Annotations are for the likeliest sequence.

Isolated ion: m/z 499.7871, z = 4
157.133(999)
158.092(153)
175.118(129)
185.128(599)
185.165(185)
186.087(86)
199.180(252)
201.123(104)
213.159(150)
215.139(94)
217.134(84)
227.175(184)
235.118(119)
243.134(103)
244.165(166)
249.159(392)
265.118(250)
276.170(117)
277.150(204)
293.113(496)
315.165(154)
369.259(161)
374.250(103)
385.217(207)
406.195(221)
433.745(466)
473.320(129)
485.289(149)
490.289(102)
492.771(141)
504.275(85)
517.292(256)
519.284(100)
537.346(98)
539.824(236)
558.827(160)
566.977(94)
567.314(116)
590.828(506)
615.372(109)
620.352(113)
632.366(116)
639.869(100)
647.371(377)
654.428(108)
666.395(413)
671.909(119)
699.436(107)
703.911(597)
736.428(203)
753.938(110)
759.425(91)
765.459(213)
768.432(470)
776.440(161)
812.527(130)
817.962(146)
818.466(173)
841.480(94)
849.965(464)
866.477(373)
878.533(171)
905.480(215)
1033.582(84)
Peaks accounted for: 666.395 [y5]; 490.289 [y8++ +SLL]; 539.824 [y9++ +V]; 841.480 [y15++]; 158.092 [b3++ +RAS]; 759.425 [y14-NH3++]
Peptide matches:
1. RASFITANGVSLLKDLYK (40%)
Measured neutral mass: 1995.119 Da

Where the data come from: The sample derives from Homo sapiens. The sample: strain: HEK293; material: cell lysate; extract: GFP-Trap affinity pull-down. Proteins were proteolysed with trypsin. Mass spectrometer: Q Exactive HF-X. Fragmentation method: HCD.